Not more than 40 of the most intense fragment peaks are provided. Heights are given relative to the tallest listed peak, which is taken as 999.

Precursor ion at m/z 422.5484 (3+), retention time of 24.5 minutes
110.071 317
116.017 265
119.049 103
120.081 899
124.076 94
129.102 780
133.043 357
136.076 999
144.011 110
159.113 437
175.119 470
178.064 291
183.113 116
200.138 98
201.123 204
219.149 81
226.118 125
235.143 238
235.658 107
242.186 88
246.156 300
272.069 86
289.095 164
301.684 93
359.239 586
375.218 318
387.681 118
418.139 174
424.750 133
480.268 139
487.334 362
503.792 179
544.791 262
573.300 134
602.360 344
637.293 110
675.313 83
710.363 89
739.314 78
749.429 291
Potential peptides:
1) C[+57.0215]QEVFDKLAR [99%]
Modified residues: carbamidomethylation on C1; Elemental formula: C54H88N16O17S; Calculated monoisotopic mass: 1264.6234 Da; Backbone bonds with an ion: 8 of 9; Taxon: Homo sapiens; Residues whose order the peaks leave open: C1-Q2
Fragment ions: immonium F (120.081) | y3 (359.239) | y1 (175.119) | y4 (487.334) | a1 (133.043) | y5 (602.360) | y6++ (375.218) | y2 (246.156) | y6 (749.429) | y9-NH3++ (544.791) | b3 (418.139) | b2 (289.095) | y8-H2O++ (480.268) | y7++ (424.750) | y4-NH3++ (235.658) | y5++ (301.684) | internal KL (242.186) | b2-NH3 (272.069)

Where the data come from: Sampled organism(s): Homo sapiens. Experimental condition: material: urine; clinical group: healthy; extract: protein fraction (ultrafiltration retentate, digested); fraction: fraction 6; method: LC-MS/MS, Q Exactive. MS/MS fragmentation: HCD.